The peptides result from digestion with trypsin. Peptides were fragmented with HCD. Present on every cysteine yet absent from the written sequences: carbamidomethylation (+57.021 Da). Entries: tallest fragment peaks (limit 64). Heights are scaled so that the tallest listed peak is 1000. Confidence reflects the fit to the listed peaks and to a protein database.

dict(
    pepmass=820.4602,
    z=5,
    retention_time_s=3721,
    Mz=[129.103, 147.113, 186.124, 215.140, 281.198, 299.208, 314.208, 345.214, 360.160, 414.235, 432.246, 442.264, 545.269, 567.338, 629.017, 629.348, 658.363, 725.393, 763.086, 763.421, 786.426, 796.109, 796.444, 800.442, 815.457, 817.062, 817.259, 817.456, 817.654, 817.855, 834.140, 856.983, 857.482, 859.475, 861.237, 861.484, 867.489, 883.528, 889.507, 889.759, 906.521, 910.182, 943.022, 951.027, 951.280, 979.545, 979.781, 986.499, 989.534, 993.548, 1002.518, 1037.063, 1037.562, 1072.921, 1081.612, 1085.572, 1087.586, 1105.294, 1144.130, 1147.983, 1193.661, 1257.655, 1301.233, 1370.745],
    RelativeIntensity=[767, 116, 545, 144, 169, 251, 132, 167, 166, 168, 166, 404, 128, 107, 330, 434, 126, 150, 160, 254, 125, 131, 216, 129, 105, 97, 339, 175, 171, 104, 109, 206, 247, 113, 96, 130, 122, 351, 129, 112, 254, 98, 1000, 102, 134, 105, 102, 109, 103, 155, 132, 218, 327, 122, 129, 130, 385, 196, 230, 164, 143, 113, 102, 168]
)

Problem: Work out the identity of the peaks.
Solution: 129.10 [y1-H2O]; 147.11 [y1]; 186.12 [b2]; 215.14 [int(TL)]; 281.20 [b3-H2O]; 299.21 [b3]; 314.21 [int(TLV)]; 345.21 [y3]; 360.16 [int(IDM)]; 414.24 [b4]; 432.25 [y4]; 442.26 [y8²⁺]; 567.34 [y10²⁺]; 629.02 [y17³⁺]; 629.35 [y17³⁺ M+1]; 658.36 [b6]; 725.39 [y20³⁺]; 763.09 [y21³⁺]; 763.42 [y21³⁺ M+1]; 786.43 [b7]; 796.11 [y22³⁺]; 796.44 [y22³⁺ M+1]; 800.44 [b15²⁺]; 815.46 [y14²⁺]; 817.06 [prec-NH3⁵⁺]; 817.26 [prec-NH3⁵⁺ M+1]; 817.46 [prec-NH3⁵⁺ M+2]; 817.65 [prec-NH3⁵⁺ M+3]; 856.98 [b16²⁺]; 857.48 [b16²⁺ M+1]; 867.49 [y24³⁺]; 883.53 [y8]; 906.52 [b17²⁺]; 910.18 [y25³⁺]; 943.02 [y17²⁺]; 986.50 [b9]; 993.55 [y18²⁺]; 1037.06 [y19²⁺]; 1037.56 [y19²⁺ M+1]; 1085.57 [b10]; 1087.59 [y20²⁺]; 1144.13 [y21²⁺]; 1193.66 [y22²⁺]; 1257.66 [b12]; 1370.75 [b13]

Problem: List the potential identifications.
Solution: GKIDMLQAEVTALKTLVITSTPASPNRELHPQLLSPTK [firm, 99%]

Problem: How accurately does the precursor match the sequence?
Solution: By calculation the m/z is 820.4584, which means an error of +2.1 ppm.

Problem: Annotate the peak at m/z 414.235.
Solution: m/z 414.235 = b4; the first 4 residues (GKID), charge 1+.

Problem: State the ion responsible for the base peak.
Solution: You are looking at y17²⁺ at m/z 943.022, which corresponds to the last 17 residues (PASPNRELHPQLLSPTK), charge 2+.

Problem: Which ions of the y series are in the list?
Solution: y1, y3, y4, y8, y10, y14, y17, y18, y19, y20, y21, y22, y24 and y25.